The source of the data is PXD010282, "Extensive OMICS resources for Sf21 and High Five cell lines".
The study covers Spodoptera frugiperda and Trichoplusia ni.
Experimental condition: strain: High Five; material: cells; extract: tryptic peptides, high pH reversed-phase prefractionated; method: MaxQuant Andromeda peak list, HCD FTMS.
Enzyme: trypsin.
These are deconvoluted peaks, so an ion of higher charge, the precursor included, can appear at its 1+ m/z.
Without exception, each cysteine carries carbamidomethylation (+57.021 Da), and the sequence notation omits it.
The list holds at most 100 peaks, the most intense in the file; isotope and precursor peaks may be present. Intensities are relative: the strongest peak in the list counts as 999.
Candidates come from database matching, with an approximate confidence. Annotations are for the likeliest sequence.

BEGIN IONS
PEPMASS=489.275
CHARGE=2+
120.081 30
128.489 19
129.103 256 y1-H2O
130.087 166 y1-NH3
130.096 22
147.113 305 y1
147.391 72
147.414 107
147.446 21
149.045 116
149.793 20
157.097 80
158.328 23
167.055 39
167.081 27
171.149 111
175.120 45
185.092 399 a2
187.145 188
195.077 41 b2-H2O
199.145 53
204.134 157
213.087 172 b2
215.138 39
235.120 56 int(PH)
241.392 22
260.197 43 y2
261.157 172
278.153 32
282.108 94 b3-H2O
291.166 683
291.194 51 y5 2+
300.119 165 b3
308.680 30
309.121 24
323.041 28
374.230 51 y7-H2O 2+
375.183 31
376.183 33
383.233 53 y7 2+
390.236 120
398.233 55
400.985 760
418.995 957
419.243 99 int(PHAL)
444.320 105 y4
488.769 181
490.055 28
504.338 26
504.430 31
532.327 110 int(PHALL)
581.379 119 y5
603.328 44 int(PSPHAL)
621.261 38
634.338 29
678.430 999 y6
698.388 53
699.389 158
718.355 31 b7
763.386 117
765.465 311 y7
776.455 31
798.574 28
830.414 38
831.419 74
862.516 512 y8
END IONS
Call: DPSPHALLK
Assignment confidence: 99%
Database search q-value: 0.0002